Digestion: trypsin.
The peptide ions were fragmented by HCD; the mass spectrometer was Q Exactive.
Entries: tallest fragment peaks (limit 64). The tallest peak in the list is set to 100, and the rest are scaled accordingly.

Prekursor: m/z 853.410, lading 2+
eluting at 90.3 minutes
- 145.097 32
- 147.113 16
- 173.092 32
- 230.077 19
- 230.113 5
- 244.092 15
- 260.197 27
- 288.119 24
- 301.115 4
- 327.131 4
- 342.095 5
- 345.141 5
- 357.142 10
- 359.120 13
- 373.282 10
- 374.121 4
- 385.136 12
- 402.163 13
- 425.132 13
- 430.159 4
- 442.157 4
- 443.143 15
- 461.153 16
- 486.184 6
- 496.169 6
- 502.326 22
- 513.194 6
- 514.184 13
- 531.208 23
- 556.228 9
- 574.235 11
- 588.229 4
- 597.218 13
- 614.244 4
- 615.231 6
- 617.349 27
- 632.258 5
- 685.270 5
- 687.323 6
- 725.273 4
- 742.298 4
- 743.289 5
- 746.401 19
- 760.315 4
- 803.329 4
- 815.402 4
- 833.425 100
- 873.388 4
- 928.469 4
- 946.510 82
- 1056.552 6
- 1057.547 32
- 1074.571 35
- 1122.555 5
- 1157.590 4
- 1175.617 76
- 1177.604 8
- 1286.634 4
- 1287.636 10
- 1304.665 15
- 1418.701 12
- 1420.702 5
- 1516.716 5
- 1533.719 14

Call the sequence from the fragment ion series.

The neutral mass is 1704.805 Da for the 2+ precursor at m/z 853.410.

The y series is read from the C-terminus and starts from water plus a proton (19.018):
y1 147.113: +128.095 = K
y2 260.197: +113.084 = L/I
y3 373.282: +113.085 = L/I
y4 502.326: +129.044 = E
y5 617.349: +115.023 = D
y6 746.401: +129.052 = E
y7 833.425: +87.024 = S
y8 946.510: +113.085 = L/I
y9 1074.571: +128.061 = Q
y10 1175.617: +101.046 = T
y11 1304.665: +129.048 = E
y12 1418.701: +114.036 = N
y13 1533.719: +115.018 = D
Interval from the last y ion to the full peptide (MH+): 172.09 = a gap that may be A + T (this step gives no order)

b series, N-terminal residue first, counted from a proton (1.007):
b2 173.092: +172.085 = a gap that may be A + T (this step gives no order)
b3 288.119: +115.027 = D
b4 402.163: +114.044 = N
b5 531.208: +129.045 = E
b6 632.258: +101.050 = T
b7 760.315: +128.057 = Q
b8 873.388: +113.073 = L/I

That gives {172.085}DNETQLSEDELLK; these steps do not settle the rest. I and L are not distinguished.

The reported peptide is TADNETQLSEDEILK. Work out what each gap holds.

172.085 = TA (calculated 172.085)
The peptide's calculated mass is 1704.805 Da.

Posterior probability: 99%
Fragment ions: 147.113 y1 +K, 260.197 y2 +L, 373.282 y3 +I, 502.326 y4 +E, 617.349 y5 +D, 746.401 y6 +E, 833.425 y7 +S, 946.510 y8 +L, 1074.571 y9 +Q, 1175.617 y10 +T, 1304.665 y11 +E, 1418.701 y12 +N, 1533.719 y13 +D, 173.092 b2 +TA, 288.119 b3 +D, 402.163 b4 +N, 531.208 b5 +E, 632.258 b6 +T, 760.315 b7 +Q, 873.388 b8 +L, 815.402 y7-H2O, 1056.552 y9-H2O, 1057.547 y9-NH3, 1157.590 y10-H2O, 1286.634 y11-H2O, 1287.636 y11-NH3, 1516.716 y13-NH3, 385.136 b4-NH3, 513.194 b5-H2O, 514.184 b5-NH3, 614.244 b6-H2O, 615.231 b6-NH3, 742.298 b7-H2O, 743.289 b7-NH3, 145.097 a2, 230.077 internal DN, 230.113 internal TQ, 244.092 internal NE, 301.115 internal ADN, 327.131 internal NET-H2O, 345.141 internal NET, 359.120 internal DNE, 374.121 internal EDE, 430.159 internal ADNE, 461.153 internal SEDE